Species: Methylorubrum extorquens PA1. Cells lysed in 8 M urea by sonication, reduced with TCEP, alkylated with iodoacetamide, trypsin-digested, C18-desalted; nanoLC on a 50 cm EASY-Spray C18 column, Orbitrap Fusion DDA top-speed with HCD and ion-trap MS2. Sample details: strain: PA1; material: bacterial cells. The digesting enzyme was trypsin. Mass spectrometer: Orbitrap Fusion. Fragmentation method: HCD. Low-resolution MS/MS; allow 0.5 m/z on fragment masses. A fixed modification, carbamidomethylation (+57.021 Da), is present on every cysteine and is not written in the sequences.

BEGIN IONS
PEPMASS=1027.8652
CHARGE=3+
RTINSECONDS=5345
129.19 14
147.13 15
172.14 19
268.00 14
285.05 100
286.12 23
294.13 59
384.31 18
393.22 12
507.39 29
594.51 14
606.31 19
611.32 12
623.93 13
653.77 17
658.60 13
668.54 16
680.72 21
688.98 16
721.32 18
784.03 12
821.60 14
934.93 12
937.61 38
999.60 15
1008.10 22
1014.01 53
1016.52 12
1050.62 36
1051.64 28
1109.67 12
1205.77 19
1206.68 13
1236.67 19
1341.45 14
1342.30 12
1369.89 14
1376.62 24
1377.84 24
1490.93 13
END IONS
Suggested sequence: NGIVYTLDRTDGALVSANK[+43.0058]LDDTVNVFK
Certainty: probable, 90%
Modified residues: carbamylation on K19
Precursor error: -1.3 ppm
Intensity explained: 56%
Bonds covered: 14 of 27
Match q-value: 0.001
Order not fixed by the main ion series: N1-G2, Y5-G12, L14-A17, D21-T23
Fragment ions: 129.19 (y1-H2O+), 147.13 (y1+), 172.14 (b2+), 285.05 (b3+), 294.13 (y2+), 384.31 (b4+), 393.22 (y3+), 507.39 (y4+), 606.31 (y5+), 611.32 (y10++), 653.77 (b12++), 668.54 (y11++), 688.98 (b13++), 937.61 (y8+), 1016.52 (b19++ or y19-H2O++), 1050.62 (y9+), 1051.64 (y9+ 13C), 1376.62 (b13+)